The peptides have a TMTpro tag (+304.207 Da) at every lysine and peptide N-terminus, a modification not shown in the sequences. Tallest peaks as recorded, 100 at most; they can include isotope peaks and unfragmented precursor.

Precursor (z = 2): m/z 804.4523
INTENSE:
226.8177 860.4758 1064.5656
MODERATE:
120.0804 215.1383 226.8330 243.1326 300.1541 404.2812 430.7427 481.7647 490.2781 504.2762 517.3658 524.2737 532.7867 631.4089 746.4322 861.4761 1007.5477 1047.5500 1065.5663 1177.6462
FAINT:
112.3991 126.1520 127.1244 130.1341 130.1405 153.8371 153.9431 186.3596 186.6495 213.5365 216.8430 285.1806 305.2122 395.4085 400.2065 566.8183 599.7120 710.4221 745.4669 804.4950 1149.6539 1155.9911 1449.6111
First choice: VINDNFGIIEGL
P(correct): 99%
Mods: only the fixed ones
Monoisotopic mass: 1606.8891 Da
Mass error: +0.6 ppm
Matched intensity: 57%
Backbone bonds with an ion: 8 of 11
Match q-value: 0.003
Assigned peaks: 120.0804: imm(F), 127.1244: reporter ion, 130.1341: reporter ion, 130.1405: reporter ion, 215.1383: int IE-CO, 243.1326: int IE, 300.1541: y3-H2O, 305.2122: whole tag, 404.2812: b1, 517.3658: b2, 631.4089: b3, 746.4322: b4, 860.4758: b5, 861.4761: b5+i, 1007.5477: b6, 1047.5500: b7-NH3, 1064.5656: b7, 1065.5663: b7+i, 1149.6539: a8, 1177.6462: b8

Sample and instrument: Digestion enzyme: trypsin. Spectrometer: Orbitrap Fusion Lumos.